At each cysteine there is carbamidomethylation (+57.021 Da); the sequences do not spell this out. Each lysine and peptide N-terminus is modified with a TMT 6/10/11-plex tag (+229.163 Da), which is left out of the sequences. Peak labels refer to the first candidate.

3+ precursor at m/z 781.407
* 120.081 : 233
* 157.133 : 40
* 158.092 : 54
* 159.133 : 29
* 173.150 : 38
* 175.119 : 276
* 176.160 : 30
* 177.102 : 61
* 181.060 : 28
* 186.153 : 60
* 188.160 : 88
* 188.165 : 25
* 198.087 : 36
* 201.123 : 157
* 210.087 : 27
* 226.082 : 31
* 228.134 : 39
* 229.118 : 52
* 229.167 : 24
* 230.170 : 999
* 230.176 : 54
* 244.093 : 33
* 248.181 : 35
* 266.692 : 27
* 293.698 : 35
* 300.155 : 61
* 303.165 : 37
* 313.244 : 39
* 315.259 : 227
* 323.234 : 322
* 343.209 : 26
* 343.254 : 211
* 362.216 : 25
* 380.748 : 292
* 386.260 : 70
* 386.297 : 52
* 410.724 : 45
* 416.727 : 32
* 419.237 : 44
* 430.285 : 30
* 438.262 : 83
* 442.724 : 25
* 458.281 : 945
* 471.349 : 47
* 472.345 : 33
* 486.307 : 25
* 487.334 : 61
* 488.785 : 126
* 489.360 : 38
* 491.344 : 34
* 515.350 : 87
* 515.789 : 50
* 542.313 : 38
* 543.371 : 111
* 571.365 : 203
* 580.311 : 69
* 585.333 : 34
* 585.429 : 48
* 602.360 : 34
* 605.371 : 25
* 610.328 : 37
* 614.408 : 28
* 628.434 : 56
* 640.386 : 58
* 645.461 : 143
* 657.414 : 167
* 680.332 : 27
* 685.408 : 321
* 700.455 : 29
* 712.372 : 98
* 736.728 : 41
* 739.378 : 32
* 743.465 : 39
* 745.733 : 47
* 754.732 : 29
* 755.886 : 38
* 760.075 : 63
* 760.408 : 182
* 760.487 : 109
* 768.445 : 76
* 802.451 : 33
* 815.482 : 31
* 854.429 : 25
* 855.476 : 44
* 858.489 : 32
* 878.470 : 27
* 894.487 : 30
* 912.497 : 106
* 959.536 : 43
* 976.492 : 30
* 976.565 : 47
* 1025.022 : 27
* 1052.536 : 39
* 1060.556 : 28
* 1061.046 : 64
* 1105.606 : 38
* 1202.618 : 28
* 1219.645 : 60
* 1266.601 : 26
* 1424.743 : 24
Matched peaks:
175.119,y1
266.692,y2(2+)
645.461,y3
323.234,y3(2+)
760.487,y4
380.748,y4(2+)
438.262,y5(2+)
976.565,y6
488.785,y6(2+)
1105.606,y7
1219.645,y8
610.328,y8(2+)
712.372,y10(2+)
755.886,y11(2+)
343.254,b1
458.281,b2
571.365,b3
685.408,b4
976.492,b7
158.092,y1-17
515.350,y2-17
628.434,y3-17
743.465,y4-17
858.489,y5-17
959.536,y6-17
1202.618,y8-17
768.445,b5-64
855.476,b6-64
912.497,b7-64
315.259,a1
430.285,a2
543.371,a3
657.414,a4
760.075,precursor-64(3+)
201.123,internal DI-28
226.082,internal NE-18
228.134,internal IN
229.118,internal DI
244.093,internal NE
471.349,internal LK
120.081,imm(F)
230.170,tag ion
What it could be:
1) IDINM(ox)SGFNETDDLKR [99%]
Elemental formula: C94[13C]8H166N24[15N]2O34S; Calculated monoisotopic mass: 2341.1990 Da; Bonds covered: 15 of 15; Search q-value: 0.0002; Neutral mass: 2341.199 Da

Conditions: Species sampled: Rattus norvegicus. Sample conditions: material: whole brain. For digestion, trypsin was used. Spectra from Orbitrap Fusion, fragmentation method HCD.